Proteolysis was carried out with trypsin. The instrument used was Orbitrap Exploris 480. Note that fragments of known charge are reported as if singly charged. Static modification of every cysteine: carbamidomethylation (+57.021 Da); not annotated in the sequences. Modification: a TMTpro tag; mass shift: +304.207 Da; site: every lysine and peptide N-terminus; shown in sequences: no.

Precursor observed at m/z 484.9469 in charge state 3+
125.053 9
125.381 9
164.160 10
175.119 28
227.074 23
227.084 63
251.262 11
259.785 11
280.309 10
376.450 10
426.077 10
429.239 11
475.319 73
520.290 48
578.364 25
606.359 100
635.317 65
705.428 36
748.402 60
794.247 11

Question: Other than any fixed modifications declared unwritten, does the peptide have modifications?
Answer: No, there is none to report.

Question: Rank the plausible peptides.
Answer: LGMVLDMTLR
P(correct): 99%

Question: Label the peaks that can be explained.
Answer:
| m/z | ion |
|---|---|
| 606.359 | b3 |
| 475.319 | b2 |
| 635.317 | y5 |
| 748.402 | y6 |
| 520.290 | y4 |
| 705.428 | b4 |
| 175.119 | y1 |
| 578.364 | a3 |

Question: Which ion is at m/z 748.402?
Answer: The peak at m/z 748.402 is assigned to y6, which represents the last 6 residues (LDMTLR), charge 1+.

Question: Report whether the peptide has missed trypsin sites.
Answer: It has none.

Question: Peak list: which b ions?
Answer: b2, b3 and b4.

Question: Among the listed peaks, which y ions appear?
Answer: y1, y4, y5 and y6.